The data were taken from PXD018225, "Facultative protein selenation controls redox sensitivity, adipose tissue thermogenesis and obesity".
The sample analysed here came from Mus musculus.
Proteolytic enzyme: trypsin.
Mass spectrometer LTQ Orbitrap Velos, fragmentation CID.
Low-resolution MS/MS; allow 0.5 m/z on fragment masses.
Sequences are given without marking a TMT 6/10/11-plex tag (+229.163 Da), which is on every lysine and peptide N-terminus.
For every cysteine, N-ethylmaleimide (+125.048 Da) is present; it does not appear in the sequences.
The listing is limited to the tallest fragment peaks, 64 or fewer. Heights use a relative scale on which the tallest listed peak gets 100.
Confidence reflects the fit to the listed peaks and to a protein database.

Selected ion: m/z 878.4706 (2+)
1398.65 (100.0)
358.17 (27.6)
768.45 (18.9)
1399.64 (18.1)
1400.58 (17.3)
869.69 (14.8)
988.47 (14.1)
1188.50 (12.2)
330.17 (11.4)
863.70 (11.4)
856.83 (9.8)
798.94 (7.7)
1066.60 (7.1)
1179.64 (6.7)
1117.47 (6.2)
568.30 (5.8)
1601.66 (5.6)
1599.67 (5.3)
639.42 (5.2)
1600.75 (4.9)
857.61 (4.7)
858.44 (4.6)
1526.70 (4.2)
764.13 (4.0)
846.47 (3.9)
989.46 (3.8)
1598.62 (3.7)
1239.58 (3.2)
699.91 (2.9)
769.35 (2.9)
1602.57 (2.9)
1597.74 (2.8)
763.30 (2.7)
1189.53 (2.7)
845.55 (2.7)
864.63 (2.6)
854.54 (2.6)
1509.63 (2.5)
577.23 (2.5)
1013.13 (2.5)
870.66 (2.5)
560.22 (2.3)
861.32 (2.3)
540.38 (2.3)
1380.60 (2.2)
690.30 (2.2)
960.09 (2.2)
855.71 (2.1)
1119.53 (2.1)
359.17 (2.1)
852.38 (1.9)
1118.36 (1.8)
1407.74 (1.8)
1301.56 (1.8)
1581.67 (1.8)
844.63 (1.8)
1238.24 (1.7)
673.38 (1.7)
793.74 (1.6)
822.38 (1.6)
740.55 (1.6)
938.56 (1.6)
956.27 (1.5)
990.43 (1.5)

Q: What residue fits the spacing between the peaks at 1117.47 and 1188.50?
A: gap=71.03; residue=alanine (A); residue mass=71.04

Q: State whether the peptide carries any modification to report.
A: The answer is no.

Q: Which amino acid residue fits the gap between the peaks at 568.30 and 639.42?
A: The interval measures 71.12 and matches alanine (A), residue mass 71.04.

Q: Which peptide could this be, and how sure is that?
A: {"QPIAEIGQICSSR": "confident, 99%"}

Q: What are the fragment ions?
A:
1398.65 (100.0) y12
358.17 (27.6) b1
768.45 (18.9) b5
1399.64 (18.1) y12 isotope
1400.58 (17.3) ?
869.69 (14.8) parent-H2O 2+
988.47 (14.1) y8
1188.50 (12.2) y10
330.17 (11.4) a1
863.70 (11.4) ?
856.83 (9.8) ?
798.94 (7.7) ?
1066.60 (7.1) b8
1179.64 (6.7) b9
1117.47 (6.2) y9
568.30 (5.8) b3
1601.66 (5.6) ?
1599.67 (5.3) ?
639.42 (5.2) b4
1600.75 (4.9) ?
857.61 (4.7) ?
858.44 (4.6) ?
1526.70 (4.2) ?
764.13 (4.0) ?
846.47 (3.9) ?
989.46 (3.8) y8 isotope
1598.62 (3.7) ?
1239.58 (3.2) ?
699.91 (2.9) y12 2+
769.35 (2.9) b5 isotope
1602.57 (2.9) ?
1597.74 (2.8) ?
763.30 (2.7) ?
1189.53 (2.7) y10 isotope
845.55 (2.7) ?
864.63 (2.6) ?
854.54 (2.6) ?
1509.63 (2.5) ?
577.23 (2.5) y4
1013.13 (2.5) ?
870.66 (2.5) ?
560.22 (2.3) y4-NH3
861.32 (2.3) ?
540.38 (2.3) a3
1380.60 (2.2) y12-H2O
690.30 (2.2) y5
960.09 (2.2) ?
855.71 (2.1) ?
1119.53 (2.1) ?
359.17 (2.1) b1 isotope
852.38 (1.9) ?
1118.36 (1.8) y9 isotope
1407.74 (1.8) b10
1301.56 (1.8) ?
1581.67 (1.8) b12
844.63 (1.8) ?
1238.24 (1.7) ?
673.38 (1.7) ?
793.74 (1.6) ?
822.38 (1.6) ?
740.55 (1.6) ?
938.56 (1.6) b7
956.27 (1.5) ?
990.43 (1.5) ?

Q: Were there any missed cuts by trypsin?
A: No.